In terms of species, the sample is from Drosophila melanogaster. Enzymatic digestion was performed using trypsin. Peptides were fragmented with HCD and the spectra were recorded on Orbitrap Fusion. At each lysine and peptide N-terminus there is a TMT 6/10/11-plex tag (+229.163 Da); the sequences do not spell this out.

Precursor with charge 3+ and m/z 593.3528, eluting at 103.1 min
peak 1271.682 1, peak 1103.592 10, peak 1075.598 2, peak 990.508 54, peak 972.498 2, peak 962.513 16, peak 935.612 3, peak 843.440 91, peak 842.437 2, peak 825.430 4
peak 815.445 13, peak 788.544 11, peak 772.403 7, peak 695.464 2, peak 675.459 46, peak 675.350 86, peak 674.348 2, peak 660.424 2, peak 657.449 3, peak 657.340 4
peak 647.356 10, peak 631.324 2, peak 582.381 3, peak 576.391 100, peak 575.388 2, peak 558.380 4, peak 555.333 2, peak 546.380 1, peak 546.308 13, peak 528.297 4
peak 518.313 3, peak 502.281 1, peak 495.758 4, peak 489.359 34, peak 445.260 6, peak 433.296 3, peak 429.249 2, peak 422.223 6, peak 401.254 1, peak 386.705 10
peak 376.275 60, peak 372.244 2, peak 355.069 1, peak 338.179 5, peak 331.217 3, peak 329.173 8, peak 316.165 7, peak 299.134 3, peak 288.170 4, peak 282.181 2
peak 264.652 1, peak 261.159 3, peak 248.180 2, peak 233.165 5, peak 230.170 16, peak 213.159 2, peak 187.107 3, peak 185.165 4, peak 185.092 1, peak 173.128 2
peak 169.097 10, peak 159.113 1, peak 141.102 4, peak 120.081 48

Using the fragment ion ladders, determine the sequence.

The neutral mass of the precursor (m/z 593.3528, 3+) is 1777.037 Da.

Reading from the C-terminal end, the y series starts at water plus a proton (19.018):
y1 376.275: +357.257 = K(+229.16)
y2 489.359: +113.084 = L/I
y3 576.391: +87.032 = S
y4 675.459: +99.068 = V
y5 788.544: +113.085 = L/I
y6 935.612: +147.068 = F
The gap from the last y ion to the whole peptide (MH+) is 842.43, which corresponds to a gap (residues unknown)

b-ion ladder, read starting at the N-terminus, from a single proton (1.007):
b1 331.217: +330.210 = T with the terminal +229.16
b2 445.260: +114.043 = N
b3 546.308: +101.048 = T
b4 675.350: +129.042 = E
b5 772.403: +97.053 = P
b6 843.440: +71.037 = A
b7 990.508: +147.068 = F
b8 1103.592: +113.084 = L/I

This spectrum was matched to TNTEPAFLVSLK, which has a computed mass of 1777.039 Da. The masses do not tell L from I, so that choice is not read from the ladders.

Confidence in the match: 0.99
Fragment annotation: Imm-F at 120.081 | int. PA-CO at 141.102 | int. VS-CO at 159.113 | int. PA at 169.097 | int. LV-CO at 185.165 | int. VS at 187.107 | int. LV at 213.159 | whole tag at 230.170 | int. FL-CO at 233.165 | int. FL at 261.159 | int. PAF at 316.165 | b1 at 331.217 | y1 at 376.275 | int. PAFL at 429.249 | b2 at 445.260 | y2 at 489.359 | a3 at 518.313 | b3-H2O at 528.297 | b3 at 546.308 | y3-H2O at 558.380 | y3 at 576.391 | a4 at 647.356 | b4-H2O at 657.340 | y4-H2O at 657.449 | b4 at 675.350 | y4 at 675.459 | b5 at 772.403 | y5 at 788.544 | a6 at 815.445 | b6-H2O at 825.430 | b6 at 843.440 | y6 at 935.612 | a7 at 962.513 | b7-H2O at 972.498 | b7 at 990.508 | a8 at 1075.598 | b8 at 1103.592 | b10-H2O at 1271.682